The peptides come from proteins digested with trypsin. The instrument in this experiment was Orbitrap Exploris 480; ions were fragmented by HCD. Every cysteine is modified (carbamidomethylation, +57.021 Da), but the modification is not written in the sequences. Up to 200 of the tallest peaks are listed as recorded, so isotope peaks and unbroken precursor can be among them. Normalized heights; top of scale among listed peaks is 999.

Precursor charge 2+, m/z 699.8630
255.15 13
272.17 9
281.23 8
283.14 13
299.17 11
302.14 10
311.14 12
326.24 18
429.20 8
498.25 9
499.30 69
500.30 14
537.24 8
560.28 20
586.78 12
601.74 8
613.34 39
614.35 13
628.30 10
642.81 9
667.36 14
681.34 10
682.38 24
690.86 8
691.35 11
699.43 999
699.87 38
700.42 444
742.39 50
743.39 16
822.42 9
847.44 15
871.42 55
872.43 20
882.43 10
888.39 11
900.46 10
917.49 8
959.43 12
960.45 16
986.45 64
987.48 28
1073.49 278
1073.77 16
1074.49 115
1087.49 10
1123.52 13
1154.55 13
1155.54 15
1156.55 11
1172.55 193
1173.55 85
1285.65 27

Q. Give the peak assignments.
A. 499.30 = y4, 613.34 = y5, 742.39 = y6, 871.42 = y7, 986.45 = y8, 1073.49 = y9, 537.24 = y9²⁺, 1172.55 = y10, 586.78 = y10²⁺, 1285.65 = y11, 326.24 = b3, 1154.55 = y10-H2O, 1155.54 = y10-NH3, 882.43 = b8-H2O, 690.86 = precursor-H2O²⁺, 691.35 = precursor-NH3²⁺, 302.14 = int. VSD, 500.30 = y4 isotope, 614.35 = y5 isotope, 743.39 = y6 isotope, 872.43 = y7 isotope, 1074.49 = y9 isotope, 1156.55 = y10-NH3 isotope

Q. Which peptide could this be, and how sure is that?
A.
1. ILVSDEENPNLR 99%

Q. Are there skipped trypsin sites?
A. None.